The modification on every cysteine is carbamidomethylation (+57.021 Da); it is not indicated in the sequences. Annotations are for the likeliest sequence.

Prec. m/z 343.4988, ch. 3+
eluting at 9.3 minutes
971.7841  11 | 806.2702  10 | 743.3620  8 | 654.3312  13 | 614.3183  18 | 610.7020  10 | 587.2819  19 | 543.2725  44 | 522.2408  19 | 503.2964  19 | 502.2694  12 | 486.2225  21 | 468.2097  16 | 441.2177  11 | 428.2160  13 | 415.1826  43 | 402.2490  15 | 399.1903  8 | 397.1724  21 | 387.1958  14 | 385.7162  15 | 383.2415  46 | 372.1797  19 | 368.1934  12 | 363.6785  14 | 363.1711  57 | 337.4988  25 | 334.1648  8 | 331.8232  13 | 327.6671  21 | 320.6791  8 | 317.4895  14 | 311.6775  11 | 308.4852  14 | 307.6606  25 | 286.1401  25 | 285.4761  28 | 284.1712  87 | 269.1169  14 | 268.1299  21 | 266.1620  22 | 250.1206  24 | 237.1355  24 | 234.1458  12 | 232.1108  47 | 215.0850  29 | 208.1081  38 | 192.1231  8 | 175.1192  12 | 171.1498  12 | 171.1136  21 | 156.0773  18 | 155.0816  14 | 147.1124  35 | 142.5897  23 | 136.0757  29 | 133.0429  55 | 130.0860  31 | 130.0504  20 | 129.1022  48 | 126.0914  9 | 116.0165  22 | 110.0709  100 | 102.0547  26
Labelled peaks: 147.11 is y(1) +K; 284.17 is y(2) +H; 142.59 is y(2)²⁺; 383.24 is y(3) +V; 192.12 is y(3)²⁺; 543.27 is y(4) +C; 614.32 is y(5) +A; 307.66 is y(5)²⁺; 743.36 is y(6) +E; 372.18 is y(6)²⁺; 286.14 is b(2) +(+42.01)-DK; 415.18 is b(3) +E; 486.22 is b(4) +A; 129.10 is y(1)-H2O; 130.09 is y(1)-NH3; 266.16 is y(2)-H2O; 363.17 is y(6)-H2O²⁺; 268.13 is b(2)-H2O; 269.12 is b(2)-NH3; 397.17 is b(3)-H2O; 468.21 is b(4)-H2O; 130.05 is a(1); 337.50 is parent-H2O³⁺; 237.14 is int. VH; 102.05 is imm(E); 110.07 is imm(H); 133.04 is imm(C(cam))
Best match: (+42.01)-DKEACVHK, high, 99%
Modifications: acetylation on the N-terminus; Backbone bonds with an ion: 6 of 7; From protein: Serotransferrin (TF, P02787); Location: 611-618; Species: Homo sapiens

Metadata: Source species: Homo sapiens. For digestion, trypsin was used. Fragmentation was carried out by HCD.